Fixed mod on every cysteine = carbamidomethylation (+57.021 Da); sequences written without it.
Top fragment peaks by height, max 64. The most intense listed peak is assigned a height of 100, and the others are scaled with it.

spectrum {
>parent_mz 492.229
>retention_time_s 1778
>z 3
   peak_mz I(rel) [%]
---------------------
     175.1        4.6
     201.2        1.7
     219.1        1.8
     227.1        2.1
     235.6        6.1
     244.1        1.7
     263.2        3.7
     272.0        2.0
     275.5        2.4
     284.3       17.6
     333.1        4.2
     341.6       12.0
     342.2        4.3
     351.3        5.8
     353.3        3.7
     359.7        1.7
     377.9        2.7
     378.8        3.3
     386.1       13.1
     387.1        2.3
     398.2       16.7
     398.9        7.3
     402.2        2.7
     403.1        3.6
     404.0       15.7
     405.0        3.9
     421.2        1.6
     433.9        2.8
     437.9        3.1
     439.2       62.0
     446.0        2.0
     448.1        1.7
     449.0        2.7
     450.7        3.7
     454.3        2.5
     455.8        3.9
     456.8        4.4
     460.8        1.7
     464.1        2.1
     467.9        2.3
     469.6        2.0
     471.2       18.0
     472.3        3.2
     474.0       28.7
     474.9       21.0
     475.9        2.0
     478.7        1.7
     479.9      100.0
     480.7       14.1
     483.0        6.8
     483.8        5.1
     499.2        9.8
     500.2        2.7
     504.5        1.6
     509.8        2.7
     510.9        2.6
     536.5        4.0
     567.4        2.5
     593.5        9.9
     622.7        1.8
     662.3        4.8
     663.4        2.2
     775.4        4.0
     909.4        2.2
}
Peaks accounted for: 175.1 [y(1) +R], 333.1 [y(3) +SA], 567.4 [y(5) +PH], 284.3 [y(5)^2+], 341.6 [y(6)^2+ +D], 398.2 [y(7)^2+ +L], 479.9 [y(8)^2+ +Y], 593.5 [y(10)^2+ +NI], 404.0 [b(3) +ECN], 386.1 [b(3)-H2O], 499.2 [b(4)-H2O], 471.2 [y(8)-NH3^2+ or y(8)-H2O^2+], 405.0 [b(3) isotope], 500.2 [b(4)-H2O isotope]
Candidates, best first:
1. ECNIYLDPHSAR, very high, 99%
PTMs: only the fixed ones; Specificity: one end was not made by the enzyme; Residues the ladder does not order: E1-C2, P8-H9, S10-A11

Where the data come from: Sample species: Acanthamoeba castellanii. The study characterises extracellular vesicles released by the free-living amoeba Acanthamoeba castellanii and tests their effects on host cells. Vesicles purified from culture supernatant were profiled by label-free LC-MS/MS proteomics in a single run. Sample details: strain: ATCC 30010; material: extracellular vesicles from culture supernatant; medium: PYG medium (proteose peptone yeast extract glucose); extract: exosome-like vesicle protein, trypsin digest, desalted. The protease used was trypsin. The spectra come from LTQ Orbitrap, and fragmentation was by CID. The fragment scans are low resolution (about ±0.5 m/z).